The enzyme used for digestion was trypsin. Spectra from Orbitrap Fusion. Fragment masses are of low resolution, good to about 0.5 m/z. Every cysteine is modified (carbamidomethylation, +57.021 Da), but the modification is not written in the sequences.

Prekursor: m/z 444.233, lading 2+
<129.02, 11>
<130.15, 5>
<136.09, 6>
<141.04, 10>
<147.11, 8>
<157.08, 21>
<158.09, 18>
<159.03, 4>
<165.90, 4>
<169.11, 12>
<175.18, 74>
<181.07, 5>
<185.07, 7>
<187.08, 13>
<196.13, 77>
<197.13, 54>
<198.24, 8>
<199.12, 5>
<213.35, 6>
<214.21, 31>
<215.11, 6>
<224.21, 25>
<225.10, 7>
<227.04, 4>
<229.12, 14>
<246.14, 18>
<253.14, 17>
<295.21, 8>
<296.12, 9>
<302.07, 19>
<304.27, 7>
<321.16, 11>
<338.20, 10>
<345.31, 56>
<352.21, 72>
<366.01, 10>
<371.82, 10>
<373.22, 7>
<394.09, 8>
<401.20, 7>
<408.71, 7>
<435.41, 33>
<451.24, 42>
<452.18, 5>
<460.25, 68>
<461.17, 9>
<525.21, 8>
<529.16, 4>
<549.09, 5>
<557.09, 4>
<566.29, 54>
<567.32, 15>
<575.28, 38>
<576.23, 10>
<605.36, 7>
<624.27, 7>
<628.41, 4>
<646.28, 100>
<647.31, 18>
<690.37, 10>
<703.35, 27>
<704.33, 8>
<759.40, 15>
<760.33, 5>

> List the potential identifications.
1) QLADDVAR: 99%

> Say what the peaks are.
157.08: y_1-H2O
175.18: y_1
214.21: a_2
224.21: b_2-H2O
229.12: y_2-NH3
246.14: y_2
295.21: b_3-H2O
296.12: b_3-NH3
345.31: y_3
435.41: parent-H2O 2+
460.25: y_4
461.17: y_4 M+1
525.21: b_5-H2O
575.28: y_5
576.23: y_5 M+1
624.27: b_6-H2O
646.28: y_6
647.31: y_6 M+1
759.40: y_7
760.33: y_7 M+1